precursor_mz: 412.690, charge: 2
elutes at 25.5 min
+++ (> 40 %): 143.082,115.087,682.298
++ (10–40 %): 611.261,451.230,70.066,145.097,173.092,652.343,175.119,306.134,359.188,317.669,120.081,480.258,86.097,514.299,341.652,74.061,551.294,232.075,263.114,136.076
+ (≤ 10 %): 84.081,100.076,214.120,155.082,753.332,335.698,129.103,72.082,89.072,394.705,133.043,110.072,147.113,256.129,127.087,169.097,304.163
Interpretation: AAAC(+57.02)FER - 99%
PTMs: carbamidomethylation on C4
Molecular formula: C34H53N11O11S
Explained intensity: 56%
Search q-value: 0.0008
Protein match: Acyl carrier protein (WBGene00091851, A0A2A6BXU7)
Organism: Pristionchus pacificus
Observed mass: 823.365 Da
Order not fixed by the main ion series: none
Peak identities:
- 143.082: b2
- 115.087: a2
- 682.298: y5
- 611.261: y4
- 451.230: y3
- 175.119: y1
- 306.134: y4(2+)
- 120.081: imm(F)
- 341.652: y5(2+)
- 232.075: int(AC(+57.02))
- 214.120: b3
- 753.332: y6
- 133.043: imm(C(cam))
- 304.163: y2

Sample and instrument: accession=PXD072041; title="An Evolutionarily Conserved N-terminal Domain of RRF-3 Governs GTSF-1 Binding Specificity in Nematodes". Species listed for the study: Caenorhabditis briggsae and Pristionchus pacificus. Conditions of this sample: material: whole animals (gravid adults); genotype: wild type; treatment: IgG control (rabbit IgG); time: adult; extract: immunoprecipitation. The protease used was trypsin. These are HCD spectra acquired on Q Exactive Plus.